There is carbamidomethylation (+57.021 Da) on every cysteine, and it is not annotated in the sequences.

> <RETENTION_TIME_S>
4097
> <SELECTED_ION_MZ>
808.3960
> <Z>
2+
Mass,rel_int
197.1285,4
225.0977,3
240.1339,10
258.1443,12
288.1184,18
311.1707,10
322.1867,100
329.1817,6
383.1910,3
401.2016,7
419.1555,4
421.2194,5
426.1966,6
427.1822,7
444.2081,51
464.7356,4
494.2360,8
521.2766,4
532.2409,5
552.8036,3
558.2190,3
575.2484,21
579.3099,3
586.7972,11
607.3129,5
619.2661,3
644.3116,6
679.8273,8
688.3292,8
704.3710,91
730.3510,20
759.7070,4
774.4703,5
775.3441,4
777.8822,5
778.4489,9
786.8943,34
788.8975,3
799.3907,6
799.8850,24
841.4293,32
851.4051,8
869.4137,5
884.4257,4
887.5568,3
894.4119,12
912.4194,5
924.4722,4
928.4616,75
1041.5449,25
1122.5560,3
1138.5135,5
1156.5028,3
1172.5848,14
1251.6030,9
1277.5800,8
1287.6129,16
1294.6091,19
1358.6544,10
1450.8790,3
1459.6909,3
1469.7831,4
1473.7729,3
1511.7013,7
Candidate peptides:
* (carb)-LTADMISHPLGDFR (confidence 99%)
Modified residues: carbamylation on the N-terminus
Calculated mass: 1614.7824 Da
Precursor error: -3.1 ppm
Matched intensity: 81%
Bonds covered: 11 of 13
Protein: Cdc42 effector protein 1 (CDC42EP1, Q00587)
Species: Homo sapiens
Precursor neutral mass: 1614.777 Da
Fragment assignments: 225.0977 = int. SH, 240.1339 = b2-H2O, 258.1443 = b2, 288.1184 = int. TAD, 311.1707 = b3-H2O, 322.1867 = y2, 329.1817 = b3, 383.1910 = int. PLGD, 419.1555 = int. TADM, 421.2194 = y7^2, 426.1966 = b4-H2O, 444.2081 = b4, 464.7356 = y8^2, 494.2360 = y4, 521.2766 = y9^2, 575.2484 = b5, 586.7972 = y10^2, 607.3129 = y5, 644.3116 = y11^2, 679.8273 = y12^2, 688.3292 = b6, 704.3710 = y6, 730.3510 = y13^2, 799.3907 = p-H2O^2, 799.8850 = p-NH3^2, 841.4293 = y7, 884.4257 = a8, 894.4119 = b8-H2O, 912.4194 = b8, 928.4616 = y8, 1041.5449 = y9, 1122.5560 = b10, 1172.5848 = y10, 1287.6129 = y11, 1294.6091 = b12, 1358.6544 = y12, 1459.6909 = y13

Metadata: Sample species: Homo sapiens. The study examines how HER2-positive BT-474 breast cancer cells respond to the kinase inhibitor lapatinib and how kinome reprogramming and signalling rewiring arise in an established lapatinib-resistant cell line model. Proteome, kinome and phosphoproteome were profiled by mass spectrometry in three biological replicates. Sample conditions: strain: BT-474; material: cultured breast cancer cells; extract: full proteome, hydrophilic strong anion exchange fractionation; fraction: 11. Protease for the digest: trypsin. Fragment ions were generated by HCD.